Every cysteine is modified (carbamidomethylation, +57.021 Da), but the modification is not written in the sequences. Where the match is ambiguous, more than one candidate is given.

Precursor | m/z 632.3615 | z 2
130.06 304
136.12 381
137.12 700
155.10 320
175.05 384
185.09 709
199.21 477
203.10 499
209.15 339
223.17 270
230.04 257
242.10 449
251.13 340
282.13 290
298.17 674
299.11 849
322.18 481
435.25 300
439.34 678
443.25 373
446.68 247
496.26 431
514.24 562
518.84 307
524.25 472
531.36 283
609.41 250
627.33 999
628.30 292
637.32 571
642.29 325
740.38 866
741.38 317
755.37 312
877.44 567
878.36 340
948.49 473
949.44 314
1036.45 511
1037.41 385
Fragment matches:
m/z 155.10: y1
m/z 242.10: y2
m/z 443.25: y4
m/z 514.24: y5
m/z 627.33: y6
m/z 740.38: y7
m/z 877.44: y8
m/z 439.34: y8++
m/z 948.49: y9
m/z 531.36: y10++
m/z 203.10: b2
m/z 524.25: b5
m/z 637.32: b6
m/z 137.12: y1-H2O
m/z 185.09: b2-H2O
m/z 298.17: b3-H2O
m/z 175.05: a2
m/z 496.26: a5 or y5-H2O
m/z 609.41: a6 or y6-H2O
m/z 628.30: y6 isotope
m/z 741.38: y7 isotope
m/z 878.36: y8 isotope
m/z 949.44: y9 isotope
Match: TTLAHIIASNSK[Label:13C(6)15N(2)]
Reliability: 99%
Mods: a heavy SILAC label on K12
Error: +0.8 ppm
Explained intensity: 64%
Cleavages seen: 9 of 11
Protein: ATPase WRNIP1 (WRNIP1, Q96S55)
Position in protein: 275-286
Observed mass: 1262.708 Da

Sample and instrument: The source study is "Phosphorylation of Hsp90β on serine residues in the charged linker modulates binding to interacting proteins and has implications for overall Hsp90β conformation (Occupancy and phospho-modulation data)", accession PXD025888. Species: Homo sapiens. Data were collected on Orbitrap Fusion. Fragment masses are of low resolution, good to about 0.5 m/z.